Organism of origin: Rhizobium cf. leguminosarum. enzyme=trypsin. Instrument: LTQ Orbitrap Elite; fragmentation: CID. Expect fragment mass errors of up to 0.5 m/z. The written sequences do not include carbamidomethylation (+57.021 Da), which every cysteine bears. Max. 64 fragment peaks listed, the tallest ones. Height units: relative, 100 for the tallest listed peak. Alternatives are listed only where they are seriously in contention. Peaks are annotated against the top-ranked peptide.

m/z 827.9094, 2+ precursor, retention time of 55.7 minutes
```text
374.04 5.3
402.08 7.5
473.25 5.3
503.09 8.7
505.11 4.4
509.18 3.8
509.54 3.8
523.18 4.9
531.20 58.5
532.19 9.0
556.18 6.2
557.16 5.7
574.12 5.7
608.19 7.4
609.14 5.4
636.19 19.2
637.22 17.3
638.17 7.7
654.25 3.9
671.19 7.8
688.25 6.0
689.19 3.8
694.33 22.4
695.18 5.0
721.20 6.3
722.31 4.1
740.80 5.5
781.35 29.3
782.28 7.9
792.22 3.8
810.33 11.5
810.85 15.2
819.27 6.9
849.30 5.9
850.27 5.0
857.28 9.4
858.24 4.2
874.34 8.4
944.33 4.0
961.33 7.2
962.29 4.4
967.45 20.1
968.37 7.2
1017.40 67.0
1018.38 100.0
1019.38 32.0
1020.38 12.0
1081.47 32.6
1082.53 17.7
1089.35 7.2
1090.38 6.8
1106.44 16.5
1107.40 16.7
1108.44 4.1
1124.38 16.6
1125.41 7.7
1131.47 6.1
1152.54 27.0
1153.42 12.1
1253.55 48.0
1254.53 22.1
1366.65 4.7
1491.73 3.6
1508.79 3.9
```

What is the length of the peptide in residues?
The peptide is 15 residues long.

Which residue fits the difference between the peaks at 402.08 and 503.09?
The residue mass of threonine (T) is 101.05, which matches the gap of 101.01.

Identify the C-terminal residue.
Lysine (K).

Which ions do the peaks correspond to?
y5 = 531.20, y6 +Y = 694.33, y7 +S = 781.35, y8 +W = 967.45, y9 +N = 1081.47, y10 +A = 1152.54, y11 +T = 1253.55, y12 +I = 1366.65, y13++ +N = 740.80, b4 = 402.08, b5 +T = 503.09, b6 +A = 574.12, b7 +N = 688.25, b8 +W = 874.34, b9 +S = 961.33, b10 +Y = 1124.38, b14 = 1508.79, b6-H2O = 556.18, b7-NH3 = 671.19, b8-NH3 = 857.28, b9-NH3 = 944.33, b10-H2O = 1106.44, b10-NH3 = 1107.40, b14-NH3 = 1491.73, y5 iso1 = 532.19, y6 iso1 = 695.18, y7 iso1 = 782.28, b8-NH3 iso1 = 858.24, b9 iso1 = 962.29, y8 iso1 = 968.37, y9 iso1 = 1082.53, b10-NH3 iso1 = 1108.44, b10 iso1 = 1125.41, y10 iso1 = 1153.42, y11 iso1 = 1254.53

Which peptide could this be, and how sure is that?
SSNITANWSYPTSVK - 99%

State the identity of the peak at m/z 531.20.
Peak m/z 531.20 -> y5: the last 5 residues (PTSVK), charge 1+.

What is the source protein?
Alcohol dehydrogenase 2 (GGE16_003379, A0AAE2MLH4, Rhizobium leguminosarum), residues 3 to 17; it is shared, with other genes numbering 17.

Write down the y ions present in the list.
y5, y6, y7, y8, y9, y10, y11, y12 and y13.